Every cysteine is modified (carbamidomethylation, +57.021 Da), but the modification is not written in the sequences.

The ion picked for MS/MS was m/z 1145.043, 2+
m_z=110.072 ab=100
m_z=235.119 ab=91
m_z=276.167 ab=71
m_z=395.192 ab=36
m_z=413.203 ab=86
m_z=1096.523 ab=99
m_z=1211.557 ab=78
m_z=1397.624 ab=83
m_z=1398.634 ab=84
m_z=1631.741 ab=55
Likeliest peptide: ELSTLNPHWDGETLYQETR 90%
PTMs: none
Chemical formula: C100H149N27O35
Monoisotopic mass: 2288.0709 Da
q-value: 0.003
Taxon: Rattus norvegicus
Precursor neutral mass: 2288.071 Da
Order taken from the database: E1-N6, P7-H8, G11-E17, T18-R19
Annotation:
276.167  y2+
1096.523  y9+
1211.557  y10+
1397.624  y11+
1631.741  y13+
413.203  b4-H2O+
235.119  internal-PH
110.072  immonium H
1398.634  y11+ isotope

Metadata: Source species: Rattus norvegicus. Scent marks, urine or clitoral gland extracts diluted in 25 mM ammonium bicarbonate, in-solution trypsin digestion; nanoLC C18 (50 cm) 3-40% acetonitrile gradient, Q Exactive or Q Exactive HF, DDA top-10 HCD, label-free quantification. Conditions of this sample: method: nanoLC-MS/MS, data-dependent acquisition, label-free. The proteins had been digested by trypsin.